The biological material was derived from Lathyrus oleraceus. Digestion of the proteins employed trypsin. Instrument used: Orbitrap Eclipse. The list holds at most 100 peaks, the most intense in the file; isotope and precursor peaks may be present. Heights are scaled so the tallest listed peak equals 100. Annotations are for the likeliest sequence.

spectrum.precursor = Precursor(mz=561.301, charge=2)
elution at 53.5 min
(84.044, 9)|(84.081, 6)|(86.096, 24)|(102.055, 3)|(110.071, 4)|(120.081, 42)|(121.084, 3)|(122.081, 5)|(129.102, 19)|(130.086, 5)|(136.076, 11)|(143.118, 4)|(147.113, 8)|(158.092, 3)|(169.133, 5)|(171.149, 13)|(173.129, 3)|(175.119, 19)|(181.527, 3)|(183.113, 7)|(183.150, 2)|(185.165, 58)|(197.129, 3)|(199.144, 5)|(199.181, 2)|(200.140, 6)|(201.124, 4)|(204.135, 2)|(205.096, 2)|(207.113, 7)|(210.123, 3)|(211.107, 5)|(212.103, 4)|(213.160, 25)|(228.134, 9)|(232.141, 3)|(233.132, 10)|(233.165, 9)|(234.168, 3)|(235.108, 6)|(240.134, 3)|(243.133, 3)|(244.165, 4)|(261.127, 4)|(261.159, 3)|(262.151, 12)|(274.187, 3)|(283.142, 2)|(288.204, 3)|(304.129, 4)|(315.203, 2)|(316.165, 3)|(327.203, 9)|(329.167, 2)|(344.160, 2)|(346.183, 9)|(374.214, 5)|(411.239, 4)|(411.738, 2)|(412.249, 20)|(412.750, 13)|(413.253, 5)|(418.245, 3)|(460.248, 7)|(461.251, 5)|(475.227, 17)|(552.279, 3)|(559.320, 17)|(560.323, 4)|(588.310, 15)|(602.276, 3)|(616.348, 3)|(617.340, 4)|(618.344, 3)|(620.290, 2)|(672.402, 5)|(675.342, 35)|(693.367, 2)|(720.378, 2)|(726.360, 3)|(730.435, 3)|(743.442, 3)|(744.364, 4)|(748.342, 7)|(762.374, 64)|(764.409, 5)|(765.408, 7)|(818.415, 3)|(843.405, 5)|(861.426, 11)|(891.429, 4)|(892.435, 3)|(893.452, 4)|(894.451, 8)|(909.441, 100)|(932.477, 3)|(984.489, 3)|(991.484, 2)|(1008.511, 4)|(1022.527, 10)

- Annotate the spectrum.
  909.441 y8; 762.374 y7; 185.165 a2; 120.081 imm(F); 675.342 y6; 213.160 b2; 86.096 imm(L/I); 175.119 y1; 475.227 y4; 588.310 y5; 1022.527 y9; 233.165 int LF-CO; 84.044 imm(E-H2O); 346.183 y3; 207.113 int FS-CO; 183.113 int SI-H2O; 235.108 int FS; 891.429 y8-H2O; 201.124 int SI; 744.364 y7-H2O; 173.129 int SI-CO; 158.092 y1-NH3; 121.084 imm(F) isotope; 102.055 imm(E); 234.168 int LF-CO isotope; 243.133 int IE; 232.141 y2; 261.159 int LF; 892.435 y8-H2O isotope; 329.167 y6-H2O^2

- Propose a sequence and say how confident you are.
  VLFSSIENGR - confident

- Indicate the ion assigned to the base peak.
  The peak at m/z 909.441 is assigned to y8, which represents the last 8 residues (FSSIENGR), charge 1+.